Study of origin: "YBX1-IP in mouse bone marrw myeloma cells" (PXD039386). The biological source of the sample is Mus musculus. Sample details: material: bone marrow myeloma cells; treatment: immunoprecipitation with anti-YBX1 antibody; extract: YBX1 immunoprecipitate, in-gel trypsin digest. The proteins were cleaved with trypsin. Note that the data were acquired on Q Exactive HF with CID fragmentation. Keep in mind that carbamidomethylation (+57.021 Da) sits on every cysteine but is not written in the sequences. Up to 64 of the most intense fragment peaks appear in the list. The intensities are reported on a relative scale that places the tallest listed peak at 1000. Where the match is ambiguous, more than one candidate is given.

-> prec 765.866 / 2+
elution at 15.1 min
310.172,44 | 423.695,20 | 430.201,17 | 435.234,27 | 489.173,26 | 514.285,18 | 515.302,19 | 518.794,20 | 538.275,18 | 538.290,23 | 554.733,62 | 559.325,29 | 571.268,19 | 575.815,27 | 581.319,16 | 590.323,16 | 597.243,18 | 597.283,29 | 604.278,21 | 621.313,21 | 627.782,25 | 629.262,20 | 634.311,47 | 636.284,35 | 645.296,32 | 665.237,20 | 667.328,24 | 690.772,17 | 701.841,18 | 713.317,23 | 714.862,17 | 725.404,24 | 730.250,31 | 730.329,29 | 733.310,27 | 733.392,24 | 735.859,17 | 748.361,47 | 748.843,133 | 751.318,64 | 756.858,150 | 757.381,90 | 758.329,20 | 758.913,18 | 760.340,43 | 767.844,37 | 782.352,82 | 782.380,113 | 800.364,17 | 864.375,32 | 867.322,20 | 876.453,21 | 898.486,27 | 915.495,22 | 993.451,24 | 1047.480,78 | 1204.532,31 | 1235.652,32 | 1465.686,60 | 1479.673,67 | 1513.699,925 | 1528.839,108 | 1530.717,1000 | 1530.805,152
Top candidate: QLQNHENEDIYK, good, 90%
Modified residues: none; Elemental formula: C65H99N19O24; Explained intensity: 36%; Backbone bonds with an ion: 8 of 11; From protein: Importin subunit alpha-3 (Kpna4, O35343); Residues: 464-475; Cleavage: one end was not made by the enzyme; Residues the ladder does not order: Q3-N4, E6-N7, Y11-K12
Peaks accounted for: precursor 1530.717 | precursor-H2O²⁺ 756.858 | y8 1047.480 | b9²⁺ 554.733 | y2 310.172 | y10-H2O²⁺ 636.284 | y10²⁺ 645.296 | b10-NH3 1204.532 | y5 667.328 | b8 993.451 | y4 538.290 | b5-NH3 604.278 | b5 621.313 | b7-H2O²⁺ 423.695 | y11²⁺ 701.841